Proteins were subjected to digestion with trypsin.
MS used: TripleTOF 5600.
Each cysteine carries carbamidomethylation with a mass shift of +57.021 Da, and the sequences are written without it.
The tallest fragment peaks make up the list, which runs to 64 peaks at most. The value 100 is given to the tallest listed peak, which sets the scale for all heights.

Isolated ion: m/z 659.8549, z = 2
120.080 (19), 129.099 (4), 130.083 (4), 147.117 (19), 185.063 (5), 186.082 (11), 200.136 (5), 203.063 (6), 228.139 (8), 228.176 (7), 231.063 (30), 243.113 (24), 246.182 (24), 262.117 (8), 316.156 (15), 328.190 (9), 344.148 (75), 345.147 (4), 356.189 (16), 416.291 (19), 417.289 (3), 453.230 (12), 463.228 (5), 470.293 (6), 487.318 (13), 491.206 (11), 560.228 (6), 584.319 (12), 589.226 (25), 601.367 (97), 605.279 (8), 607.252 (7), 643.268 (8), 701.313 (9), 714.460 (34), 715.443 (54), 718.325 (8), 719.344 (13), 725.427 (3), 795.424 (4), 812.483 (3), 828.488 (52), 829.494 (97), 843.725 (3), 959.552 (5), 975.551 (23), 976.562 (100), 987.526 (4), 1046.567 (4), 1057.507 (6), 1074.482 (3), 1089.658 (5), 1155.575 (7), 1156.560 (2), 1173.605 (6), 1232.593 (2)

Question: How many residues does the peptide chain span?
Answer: Number of residues: 12.

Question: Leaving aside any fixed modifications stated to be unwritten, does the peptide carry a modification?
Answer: No, none.

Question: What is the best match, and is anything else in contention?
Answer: DDLFNINAGIVK 0.99

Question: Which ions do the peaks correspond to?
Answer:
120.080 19 immonium F
129.099 4 unassigned
130.083 4 unassigned
147.117 19 unassigned
185.063 5 unassigned
186.082 11 unassigned
200.136 5 unassigned
203.063 6 a2
228.139 8 unassigned
228.176 7 unassigned
231.063 30 b2
243.113 24 unassigned
246.182 24 y2
262.117 8 FN internal
316.156 15 a3
328.190 9 unassigned
344.148 75 b3
345.147 4 unassigned
356.189 16 unassigned
416.291 19 y4
417.289 3 unassigned
453.230 12 unassigned
463.228 5 unassigned
470.293 6 y5-NH3
487.318 13 y5
491.206 11 b4
560.228 6 unassigned
584.319 12 unassigned
589.226 25 unassigned
601.367 97 y6
605.279 8 unassigned
607.252 7 unassigned
643.268 8 unassigned
701.313 9 b6-NH3
714.460 34 y7
715.443 54 unassigned
718.325 8 unassigned
719.344 13 unassigned
725.427 3 unassigned
795.424 4 unassigned
812.483 3 unassigned
828.488 52 y8
829.494 97 unassigned
843.725 3 unassigned
959.552 5 unassigned
975.551 23 y9
976.562 100 unassigned
987.526 4 unassigned
1046.567 4 unassigned
1057.507 6 unassigned
1074.482 3 unassigned
1089.658 5 unassigned
1155.575 7 b11-NH3
1156.560 2 unassigned
1173.605 6 unassigned
1232.593 2 unassigned

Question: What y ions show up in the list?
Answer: y2, y4, y5, y6, y7, y8 and y9.

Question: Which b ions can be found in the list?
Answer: b2, b3 and b4.

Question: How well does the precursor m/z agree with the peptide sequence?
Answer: A theoretical m/z of 659.8537 puts the error at +1.8 ppm.

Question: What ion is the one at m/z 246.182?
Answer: Assignment for m/z 246.182: y2, i.e. the last 2 residues (VK), charge 1+.